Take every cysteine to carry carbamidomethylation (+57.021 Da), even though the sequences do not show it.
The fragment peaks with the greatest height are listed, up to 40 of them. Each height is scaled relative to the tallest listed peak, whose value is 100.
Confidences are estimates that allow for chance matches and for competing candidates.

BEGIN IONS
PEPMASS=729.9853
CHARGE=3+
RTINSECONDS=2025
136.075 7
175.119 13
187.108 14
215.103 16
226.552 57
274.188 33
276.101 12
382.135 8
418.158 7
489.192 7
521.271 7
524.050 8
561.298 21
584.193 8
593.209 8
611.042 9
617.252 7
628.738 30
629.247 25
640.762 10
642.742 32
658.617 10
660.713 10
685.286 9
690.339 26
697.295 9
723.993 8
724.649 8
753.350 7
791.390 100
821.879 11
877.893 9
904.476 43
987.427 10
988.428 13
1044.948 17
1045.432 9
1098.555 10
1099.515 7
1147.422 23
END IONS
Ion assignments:
m/z 175.119: y1
m/z 274.188: y2
m/z 561.298: y5
m/z 690.339: y6
m/z 791.390: y7
m/z 904.476: y8
m/z 521.271: y9++
m/z 1098.555: y10
m/z 753.350: y13++
m/z 821.879: y14++
m/z 987.427: y17++
m/z 658.617: y17+++
m/z 1044.948: y18++
m/z 215.103: b2
m/z 1147.422: b10
m/z 642.742: b11++
m/z 877.893: y15-NH3++
m/z 187.108: a2
m/z 382.135: internal DEH
m/z 136.075: Y immonium
Proposed peptides: {"VDSDEHDEYGHITESAEVR": 0.99}
PTMs: none
Formula: C90H134N26O38
Calculated monoisotopic mass: 2186.9352 Da
Mass error: -0.5 ppm
Backbone bonds with an ion: 12 of 18
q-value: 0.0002
Protein: 2-oxoacid:acceptor oxidoreductase, alpha subunit (Ferpe_0301, H9UA99)
Protein positions: 412-430
Taxon: Fervidobacterium pennivorans
Observed mass: 2186.934 Da

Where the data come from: The origin of the sample is Fervidobacterium pennivorans DSM 9078. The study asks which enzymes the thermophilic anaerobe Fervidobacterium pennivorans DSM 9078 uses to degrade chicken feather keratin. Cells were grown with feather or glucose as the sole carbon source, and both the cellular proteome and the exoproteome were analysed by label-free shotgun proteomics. The digest was prepared with trypsin. MS used: Orbitrap Exploris 480.